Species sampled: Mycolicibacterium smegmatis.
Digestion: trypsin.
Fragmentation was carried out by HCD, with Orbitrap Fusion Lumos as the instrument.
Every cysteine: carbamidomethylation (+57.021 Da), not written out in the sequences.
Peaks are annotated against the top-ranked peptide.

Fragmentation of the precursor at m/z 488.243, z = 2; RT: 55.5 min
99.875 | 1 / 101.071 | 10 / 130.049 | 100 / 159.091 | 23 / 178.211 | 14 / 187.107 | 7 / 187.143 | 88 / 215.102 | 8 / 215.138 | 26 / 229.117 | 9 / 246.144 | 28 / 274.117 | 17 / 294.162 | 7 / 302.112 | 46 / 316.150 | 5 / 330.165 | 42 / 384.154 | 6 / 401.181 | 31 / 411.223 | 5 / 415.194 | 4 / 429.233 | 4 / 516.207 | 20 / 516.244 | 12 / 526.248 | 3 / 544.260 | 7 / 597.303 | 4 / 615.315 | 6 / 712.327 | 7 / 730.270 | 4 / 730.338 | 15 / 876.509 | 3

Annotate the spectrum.
246.144: y2
215.138: b2
330.165: b3
516.244: b4
615.315: b5
730.338: b6
130.049: y1-NH3
229.117: y2-NH3
597.303: b5-H2O
712.327: b6-H2O
187.143: a2
187.107: int(VD-CO)
215.102: int(VD)
274.117: int(DW-CO)
302.112: int(DW)
401.181: int(DWV)
415.194: int(LDW)
516.207: int(DWVD)
101.071: imm Q
159.091: imm W

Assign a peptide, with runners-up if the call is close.
  TLDWVDVQ [99%]

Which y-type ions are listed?
y2.

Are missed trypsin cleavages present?
None.